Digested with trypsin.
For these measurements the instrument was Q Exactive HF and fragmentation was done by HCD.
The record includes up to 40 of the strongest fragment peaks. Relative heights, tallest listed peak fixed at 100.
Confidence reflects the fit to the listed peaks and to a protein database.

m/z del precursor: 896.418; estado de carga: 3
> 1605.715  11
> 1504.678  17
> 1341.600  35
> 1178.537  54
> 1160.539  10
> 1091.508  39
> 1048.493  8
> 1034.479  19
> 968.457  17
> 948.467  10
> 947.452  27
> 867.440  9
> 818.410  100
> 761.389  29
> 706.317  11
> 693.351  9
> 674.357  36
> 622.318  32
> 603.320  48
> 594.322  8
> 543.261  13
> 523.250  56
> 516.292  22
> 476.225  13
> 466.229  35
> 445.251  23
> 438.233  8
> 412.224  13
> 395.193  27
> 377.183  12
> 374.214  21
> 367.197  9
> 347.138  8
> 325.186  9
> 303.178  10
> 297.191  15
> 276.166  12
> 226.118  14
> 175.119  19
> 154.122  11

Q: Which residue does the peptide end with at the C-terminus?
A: Arginine, symbol R.

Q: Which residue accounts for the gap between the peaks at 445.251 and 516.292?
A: For a gap of 71.041, the match is alanine (A), with residue mass 71.037.

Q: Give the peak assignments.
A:
| m/z | ion |
|---|---|
| 175.119 | y1 +R |
| 303.178 | y2 +Q |
| 374.214 | y3 +A |
| 445.251 | y4 +A |
| 516.292 | y5 +A |
| 603.320 | y6 +S |
| 674.357 | y7 +A |
| 761.389 | y8 +S |
| 818.410 | y9 +G |
| 947.452 | y10 +E |
| 1034.479 | y11 +S |
| 1091.508 | y12 +G |
| 1178.537 | y13 +S |
| 1341.600 | y14 +Y |
| 1605.715 | y16 +TY |
| 395.193 | b4-17 |
| 466.229 | b5-17 |
| 523.250 | b6-17 |
| 622.318 | b7-17 |
| 693.351 | b8-17 |
| 226.118 | internal-PAG |
| 325.186 | internal-PAGV |

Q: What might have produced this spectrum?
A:
* QVSPAGVAQMLTYYSGSEGSASAAAQR: 0.90

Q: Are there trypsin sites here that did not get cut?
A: The peptide contains none.

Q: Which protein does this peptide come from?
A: AAA+ ATPase domain-containing protein (CHLRE_13g603225v5, A0A2K3D1A4), residues 290 to 316.

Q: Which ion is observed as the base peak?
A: m/z 818.410 is identified as y9, representing the last 9 residues (GSASAAAQR), charge 1+.